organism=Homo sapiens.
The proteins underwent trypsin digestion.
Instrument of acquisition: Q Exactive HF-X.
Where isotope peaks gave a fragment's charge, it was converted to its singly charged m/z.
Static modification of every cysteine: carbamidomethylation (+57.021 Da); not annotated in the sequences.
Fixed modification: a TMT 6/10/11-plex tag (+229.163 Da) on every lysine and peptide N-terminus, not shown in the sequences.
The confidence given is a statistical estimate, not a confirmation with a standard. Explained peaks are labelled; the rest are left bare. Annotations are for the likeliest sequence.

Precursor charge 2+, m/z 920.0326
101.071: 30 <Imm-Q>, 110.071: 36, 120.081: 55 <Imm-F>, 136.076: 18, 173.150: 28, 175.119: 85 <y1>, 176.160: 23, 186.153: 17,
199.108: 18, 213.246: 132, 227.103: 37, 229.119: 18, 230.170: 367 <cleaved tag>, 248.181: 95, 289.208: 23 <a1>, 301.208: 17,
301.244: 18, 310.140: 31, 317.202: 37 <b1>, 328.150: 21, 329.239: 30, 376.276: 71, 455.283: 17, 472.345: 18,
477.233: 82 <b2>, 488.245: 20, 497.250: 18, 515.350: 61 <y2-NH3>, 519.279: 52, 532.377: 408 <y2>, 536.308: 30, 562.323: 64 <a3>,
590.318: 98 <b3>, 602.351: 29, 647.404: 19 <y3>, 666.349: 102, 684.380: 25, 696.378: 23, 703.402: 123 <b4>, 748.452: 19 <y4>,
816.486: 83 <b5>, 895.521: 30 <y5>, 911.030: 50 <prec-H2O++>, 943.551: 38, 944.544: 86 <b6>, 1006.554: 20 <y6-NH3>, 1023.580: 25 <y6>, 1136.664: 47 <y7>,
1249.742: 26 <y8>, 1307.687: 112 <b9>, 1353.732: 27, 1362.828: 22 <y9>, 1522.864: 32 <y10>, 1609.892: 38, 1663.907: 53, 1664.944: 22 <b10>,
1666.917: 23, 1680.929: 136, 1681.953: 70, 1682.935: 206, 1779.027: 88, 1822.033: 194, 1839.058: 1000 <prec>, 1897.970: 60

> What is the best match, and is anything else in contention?
SCLLLQFTDKR
Confidence in the match: secure

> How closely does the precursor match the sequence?
Calculated m/z 920.0318 implies an error of +0.9 ppm.